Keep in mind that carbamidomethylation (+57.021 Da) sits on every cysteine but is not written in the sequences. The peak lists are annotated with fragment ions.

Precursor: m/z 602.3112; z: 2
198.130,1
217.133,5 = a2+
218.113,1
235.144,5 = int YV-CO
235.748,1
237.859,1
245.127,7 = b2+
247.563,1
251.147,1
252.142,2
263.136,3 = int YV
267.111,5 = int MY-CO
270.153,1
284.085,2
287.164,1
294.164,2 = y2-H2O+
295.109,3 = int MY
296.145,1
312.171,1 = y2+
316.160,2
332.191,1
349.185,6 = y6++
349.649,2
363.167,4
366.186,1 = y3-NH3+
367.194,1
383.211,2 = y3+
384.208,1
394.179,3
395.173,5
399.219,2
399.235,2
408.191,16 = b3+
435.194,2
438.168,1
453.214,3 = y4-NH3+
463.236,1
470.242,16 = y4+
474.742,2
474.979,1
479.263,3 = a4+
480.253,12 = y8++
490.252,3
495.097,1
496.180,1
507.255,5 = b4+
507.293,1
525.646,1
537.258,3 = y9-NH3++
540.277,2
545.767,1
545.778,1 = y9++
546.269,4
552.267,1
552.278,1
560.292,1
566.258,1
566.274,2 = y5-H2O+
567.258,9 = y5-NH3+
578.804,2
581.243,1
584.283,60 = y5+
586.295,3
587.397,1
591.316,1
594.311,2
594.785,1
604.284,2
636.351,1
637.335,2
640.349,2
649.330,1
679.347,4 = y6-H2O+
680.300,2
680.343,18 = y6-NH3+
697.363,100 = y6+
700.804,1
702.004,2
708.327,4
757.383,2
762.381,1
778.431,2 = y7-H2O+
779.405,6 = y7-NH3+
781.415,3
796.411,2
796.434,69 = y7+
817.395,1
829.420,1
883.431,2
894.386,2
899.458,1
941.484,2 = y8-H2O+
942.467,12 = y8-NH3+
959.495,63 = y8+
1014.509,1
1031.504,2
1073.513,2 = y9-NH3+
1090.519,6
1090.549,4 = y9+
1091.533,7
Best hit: LMYVINSAHR
Posterior probability: 0.99
Chemical formula: C53H86N16O14S
Theoretical neutral mass: 1202.6230 Da
Error: -12.6 ppm
Intensity explained: 78%
Residues the ladder does not order: H9-R10

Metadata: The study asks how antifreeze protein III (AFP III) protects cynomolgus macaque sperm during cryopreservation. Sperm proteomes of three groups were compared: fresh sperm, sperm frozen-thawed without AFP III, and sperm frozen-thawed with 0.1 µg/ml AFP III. The sample: organism: Macaca fascicularis; material: sperm. Digestion: trypsin. Measurements were performed with timsTOF Pro as the instrument.